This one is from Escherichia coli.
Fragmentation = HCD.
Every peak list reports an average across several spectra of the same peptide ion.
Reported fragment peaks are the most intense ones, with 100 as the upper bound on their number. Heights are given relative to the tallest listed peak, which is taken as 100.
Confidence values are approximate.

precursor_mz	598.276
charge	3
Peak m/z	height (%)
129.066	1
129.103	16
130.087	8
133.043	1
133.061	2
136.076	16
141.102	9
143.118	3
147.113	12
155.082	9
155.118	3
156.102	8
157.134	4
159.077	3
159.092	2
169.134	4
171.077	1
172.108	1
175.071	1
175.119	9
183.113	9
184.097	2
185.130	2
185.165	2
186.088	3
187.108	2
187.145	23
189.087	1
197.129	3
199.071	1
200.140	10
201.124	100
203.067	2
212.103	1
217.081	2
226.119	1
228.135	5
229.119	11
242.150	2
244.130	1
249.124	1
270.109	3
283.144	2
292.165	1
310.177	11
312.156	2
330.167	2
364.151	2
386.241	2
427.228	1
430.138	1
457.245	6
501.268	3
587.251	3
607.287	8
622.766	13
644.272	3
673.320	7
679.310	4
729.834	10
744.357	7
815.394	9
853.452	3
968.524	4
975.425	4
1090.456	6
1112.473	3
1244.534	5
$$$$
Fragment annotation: 147.113 -> y1; 310.177 -> y2; 457.245 -> y3; 673.320 -> y5; 744.357 -> y6; 815.394 -> y7; 975.425 -> y8; 1090.456 -> y9; 229.119 -> b2; 330.167 -> b3; 129.103 -> y1-H2O; 130.087 -> y1-NH3; 292.165 -> y2-H2O; 312.156 -> b3-H2O; 201.124 -> a2; 159.077 -> internal-AS; 189.087 -> internal-SE-CO; 199.071 -> internal-SE-H2O; 217.081 -> internal-SE; 364.151 -> internal-SEF; 133.043 -> imm. C(cam); 136.076 -> imm. Y
Match: DITLA[+42.0470]M[+15.9949]DC[+57.0215]AASEFYK [very high]
Calculated monoisotopic mass: 1791.8059 Da | Intensity explained: 54% | Bond coverage: 10 of 14 | Taxon: Escherichia coli | Residues the ladder does not order: D1-I2, L4-M6, S11-E12